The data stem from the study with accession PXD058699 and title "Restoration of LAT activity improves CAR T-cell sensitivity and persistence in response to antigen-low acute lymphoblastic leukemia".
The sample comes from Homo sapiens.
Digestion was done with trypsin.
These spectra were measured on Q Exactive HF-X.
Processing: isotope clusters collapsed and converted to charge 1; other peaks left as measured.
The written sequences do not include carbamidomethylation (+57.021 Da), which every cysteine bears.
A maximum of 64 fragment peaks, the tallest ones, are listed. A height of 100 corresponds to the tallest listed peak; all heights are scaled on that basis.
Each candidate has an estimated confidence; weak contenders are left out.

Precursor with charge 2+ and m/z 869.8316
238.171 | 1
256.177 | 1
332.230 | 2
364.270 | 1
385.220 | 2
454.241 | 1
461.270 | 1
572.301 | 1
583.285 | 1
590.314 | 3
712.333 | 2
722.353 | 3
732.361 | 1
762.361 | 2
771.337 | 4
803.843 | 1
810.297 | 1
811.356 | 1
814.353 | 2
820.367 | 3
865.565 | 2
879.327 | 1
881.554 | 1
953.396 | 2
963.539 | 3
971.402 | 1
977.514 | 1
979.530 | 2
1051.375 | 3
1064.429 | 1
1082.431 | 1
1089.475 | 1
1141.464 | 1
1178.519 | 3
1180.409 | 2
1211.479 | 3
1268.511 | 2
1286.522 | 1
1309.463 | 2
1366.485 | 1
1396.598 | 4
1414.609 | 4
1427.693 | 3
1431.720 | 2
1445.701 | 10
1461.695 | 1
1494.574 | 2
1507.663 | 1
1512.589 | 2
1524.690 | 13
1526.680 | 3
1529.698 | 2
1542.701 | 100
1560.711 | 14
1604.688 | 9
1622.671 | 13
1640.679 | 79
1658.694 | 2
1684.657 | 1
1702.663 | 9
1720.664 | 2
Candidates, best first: {"RVES(+79.97)EES(+79.97)GDEEGKK": "highly likely"}
Calculated mass: 1737.6496 Da; Explained intensity: 9%; Cleavages seen: 7 of 13; Species: Homo sapiens; Stretches of unproven order: R1-V2, S4-E6, G8-D9, G12-K14
Peaks accounted for:
256.177 → b2
332.230 → y3
385.220 → b3
454.241 → b4-H3PO4
461.270 → y4
572.301 → y5-H2O
583.285 → b5-H3PO4
590.314 → y5
712.333 → b6-H3PO4
762.361 → y7
810.297 → b6
879.327 → b7-H3PO4
1051.375 → b9-H3PO4
1089.475 → y10-H3PO4
1180.409 → b10-H3PO4
1309.463 → b11-H3PO4
1366.485 → b12-H3PO4
1494.574 → b13-H3PO4